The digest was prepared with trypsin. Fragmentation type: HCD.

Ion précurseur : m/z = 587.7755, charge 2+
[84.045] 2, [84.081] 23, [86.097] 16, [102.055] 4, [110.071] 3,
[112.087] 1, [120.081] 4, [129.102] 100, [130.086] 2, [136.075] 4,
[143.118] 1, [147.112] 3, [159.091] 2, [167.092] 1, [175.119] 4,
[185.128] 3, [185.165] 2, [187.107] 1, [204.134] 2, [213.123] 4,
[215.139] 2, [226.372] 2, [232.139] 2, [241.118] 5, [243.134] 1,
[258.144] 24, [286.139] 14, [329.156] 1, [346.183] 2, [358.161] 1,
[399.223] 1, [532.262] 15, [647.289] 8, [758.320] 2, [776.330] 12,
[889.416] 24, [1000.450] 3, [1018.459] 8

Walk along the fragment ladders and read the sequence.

The 2+ precursor at m/z 587.7755 corresponds to a neutral mass of 1173.536 Da.

y ions in order from the C-terminus, measured from water plus a proton (19.018):
y1 175.119: +156.101 = R
y2 232.139: +57.020 = G
y3 346.183: +114.044 = N
y4 532.262: +186.079 = W
y5 647.289: +115.027 = D
y6 776.330: +129.041 = E
y7 889.416: +113.086 = L/I
y8 1018.459: +129.043 = E
What remains between the final y ion and the whole peptide (MH+)? 156.08 = V with the terminal +57.02

Starting from a proton (1.007), the b series reads from the N-terminus:
b2 286.139: +285.132 = a gap (could be E + R, or V + W, in either order)
b3 399.223: +113.084 = L/I

With a calculated mass of 1173.541 Da, (+57.02)-VELEDWNGR is the matched peptide. These steps cannot tell L from I.

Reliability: high
Annotation: 84.045 Imm-E-H2O, 86.097 Imm-L/I, 102.055 Imm-E, 112.087 Imm-R-NH3, 129.102 a1+, 159.091 Imm-W, 175.119 y1+, 215.139 int. EL-CO, 232.139 y2+, 243.134 int. EL, 258.144 a2+, 286.139 b2+, 329.156 y3-NH3+, 346.183 y3+, 358.161 int. LED, 399.223 b3+, 532.262 y4+, 647.289 y5+, 758.320 y6-H2O+, 776.330 y6+, 889.416 y7+, 1018.459 y8+